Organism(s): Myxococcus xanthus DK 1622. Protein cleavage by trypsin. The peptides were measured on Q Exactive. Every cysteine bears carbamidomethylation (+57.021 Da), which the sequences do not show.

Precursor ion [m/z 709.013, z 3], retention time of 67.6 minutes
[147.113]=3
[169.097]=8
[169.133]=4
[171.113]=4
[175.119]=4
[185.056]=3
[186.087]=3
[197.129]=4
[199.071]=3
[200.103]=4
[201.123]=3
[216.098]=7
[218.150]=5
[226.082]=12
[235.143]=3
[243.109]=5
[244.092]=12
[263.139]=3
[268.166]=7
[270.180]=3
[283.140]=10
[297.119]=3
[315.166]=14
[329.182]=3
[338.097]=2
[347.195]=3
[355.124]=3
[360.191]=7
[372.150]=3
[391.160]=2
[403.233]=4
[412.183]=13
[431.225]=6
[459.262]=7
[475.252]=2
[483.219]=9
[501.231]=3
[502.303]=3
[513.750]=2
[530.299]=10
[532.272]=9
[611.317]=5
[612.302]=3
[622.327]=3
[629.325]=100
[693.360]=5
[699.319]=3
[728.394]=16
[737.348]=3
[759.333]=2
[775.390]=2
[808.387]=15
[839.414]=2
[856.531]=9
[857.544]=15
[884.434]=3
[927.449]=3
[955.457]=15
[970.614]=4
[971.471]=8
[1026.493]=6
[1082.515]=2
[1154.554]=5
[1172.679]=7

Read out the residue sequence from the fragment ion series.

A neutral mass of 2124.017 Da follows from the precursor at m/z 709.013 with charge 3+.

y ladder, read from the C-terminal end, beginning with water plus a proton (19.018):
y1 147.113: +128.095 = K
y2 218.150: +71.037 = A
y3 347.195: +129.045 = E
y4 475.252: +128.057 = Q
y5 532.272: +57.020 = G
y6 629.325: +97.053 = P
y7 728.394: +99.069 = V
y9 971.471: +243.077 = possibly D + Q, or E + N
Last y ion to whole peptide (MH+): 1153.55 = unidentified residues

The b ions, taken from the N-terminus, build up from a proton (1.007):
b2 169.097: +168.090 = possibly A + P
b3 268.166: +99.069 = V
b4 431.225: +163.059 = Y
b5 530.299: +99.074 = V
b6 693.360: +163.061 = Y
b7 808.387: +115.027 = D
b8 955.457: +147.070 = F
b9 1026.493: +71.036 = A
b10 1154.554: +128.061 = Q

From these steps alone: [gap 168.090]VYVYDFAQ[gap 243.077]VPGQEAK.

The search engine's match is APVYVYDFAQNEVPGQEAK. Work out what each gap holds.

The gap of 168.090 is AP, calculated 168.090.
The gap of 243.077 is NE, calculated 243.086.
Total: 2124.016 Da calculated, 2124.017 Da from the precursor.

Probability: 99%
Fragment assignments:
  147.113 y1
  169.097 b2
  169.133 int PV-CO
  186.087 int GQ
  197.129 int PV
  200.103 int AQ
  201.123 y2-NH3
  216.098 int NE-CO
  218.150 y2
  226.082 int NE-H2O
  235.143 int VY-CO
  243.109 int QN
  244.092 int NE
  263.139 int VY
  268.166 b3
  283.140 int PGQ
  315.166 y6++
  329.182 y3-H2O
  347.195 y3
  360.191 int PVY
  372.150 int QNE
  403.233 a4
  412.183 int PGQE
  431.225 b4
  459.262 int PVYV
  475.252 y4
  483.219 int PGQEA
  502.303 a5
  530.299 b5
  532.272 y5
  611.317 y6-H2O
  612.302 y6-NH3
  622.327 int PVYVY
  629.325 y6
  693.360 b6
  728.394 y7
  737.348 int PVYVYD
  808.387 b7
  955.457 b8
  971.471 y9
  1026.493 b9
  1082.515 y10-NH3
  1154.554 b10